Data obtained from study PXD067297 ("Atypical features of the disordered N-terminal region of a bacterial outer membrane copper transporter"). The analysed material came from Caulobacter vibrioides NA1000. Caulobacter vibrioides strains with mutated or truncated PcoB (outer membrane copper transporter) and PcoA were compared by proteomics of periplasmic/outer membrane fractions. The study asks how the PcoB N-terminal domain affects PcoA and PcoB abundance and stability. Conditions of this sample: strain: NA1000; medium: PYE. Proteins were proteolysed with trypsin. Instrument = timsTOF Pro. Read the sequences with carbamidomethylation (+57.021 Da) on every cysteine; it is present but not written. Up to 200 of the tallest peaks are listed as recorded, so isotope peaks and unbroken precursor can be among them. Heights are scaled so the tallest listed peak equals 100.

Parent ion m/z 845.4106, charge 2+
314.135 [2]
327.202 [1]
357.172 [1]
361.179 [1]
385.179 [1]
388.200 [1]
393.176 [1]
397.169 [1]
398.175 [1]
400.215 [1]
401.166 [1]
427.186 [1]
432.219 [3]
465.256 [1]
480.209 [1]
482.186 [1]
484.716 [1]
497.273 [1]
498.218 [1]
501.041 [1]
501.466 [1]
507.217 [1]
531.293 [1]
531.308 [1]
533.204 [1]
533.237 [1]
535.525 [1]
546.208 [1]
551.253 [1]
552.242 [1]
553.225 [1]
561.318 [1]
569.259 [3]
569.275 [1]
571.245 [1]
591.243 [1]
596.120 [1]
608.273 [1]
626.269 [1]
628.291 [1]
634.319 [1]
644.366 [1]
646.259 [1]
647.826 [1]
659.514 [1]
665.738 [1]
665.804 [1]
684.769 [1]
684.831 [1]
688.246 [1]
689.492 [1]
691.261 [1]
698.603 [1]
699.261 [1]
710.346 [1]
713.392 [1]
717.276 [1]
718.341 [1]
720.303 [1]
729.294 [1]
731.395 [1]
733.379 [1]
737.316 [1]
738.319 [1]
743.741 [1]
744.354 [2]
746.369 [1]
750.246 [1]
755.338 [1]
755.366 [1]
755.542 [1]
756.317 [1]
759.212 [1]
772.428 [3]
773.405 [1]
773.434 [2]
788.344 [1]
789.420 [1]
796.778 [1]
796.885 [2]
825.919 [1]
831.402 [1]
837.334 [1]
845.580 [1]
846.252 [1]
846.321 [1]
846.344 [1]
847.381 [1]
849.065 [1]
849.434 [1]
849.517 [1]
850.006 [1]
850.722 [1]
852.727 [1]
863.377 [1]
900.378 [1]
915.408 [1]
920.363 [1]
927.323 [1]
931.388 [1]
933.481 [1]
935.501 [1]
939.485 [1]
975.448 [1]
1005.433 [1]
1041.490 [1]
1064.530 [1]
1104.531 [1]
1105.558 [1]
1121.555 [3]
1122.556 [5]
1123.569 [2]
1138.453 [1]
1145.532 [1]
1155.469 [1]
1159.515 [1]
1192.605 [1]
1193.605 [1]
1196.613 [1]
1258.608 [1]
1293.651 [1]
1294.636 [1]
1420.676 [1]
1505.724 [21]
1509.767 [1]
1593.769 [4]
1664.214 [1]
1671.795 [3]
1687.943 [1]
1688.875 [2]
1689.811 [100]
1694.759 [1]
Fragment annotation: {"361.179": "y3 +GER", "432.219": "y4 +A", "531.293": "y5 +V", "644.366": "y6 +I", "772.428": "y7 +Q", "935.501": "y8 +Y", "1064.530": "y9 +E", "1121.555": "y10 +G", "1192.605": "y11 +A", "1293.651": "y12 +T", "1505.724": "y14 +PD", "796.885": "y15^2 +S", "397.169": "b4", "498.218": "b5 +T", "569.259": "b6 +A", "626.269": "b7 +G", "1159.515": "b11", "1258.608": "b12 +V", "1104.531": "y10-NH3", "744.354": "y14-H2O^2", "480.209": "b5-H2O", "551.253": "b6-H2O", "608.273": "b7-H2O", "737.316": "b8-H2O", "900.378": "b9-H2O", "1689.811": "prec", "314.135": "internal-PDT", "401.166": "internal-SPDT", "773.434": "y7 isotope", "1122.556": "y10 isotope", "1123.569": "y10 2nd isotope", "1193.605": "y11 isotope"}
Sequence: PSPDTAGEYQIVAGER [0.99]
Modified residues: none | Elemental formula: C72H112N20O27 | Monoisotopic mass: 1688.8006 Da | Precursor error: +3.6 ppm | Explained intensity: 76% | Backbone bonds with an ion: 12 of 15 | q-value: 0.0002 | Source protein: Chromosome-partitioning protein ParB (parB, B8GW30) | Location: 88-103 | Organism: Caulobacter vibrioides | Measured neutral mass: 1688.807 Da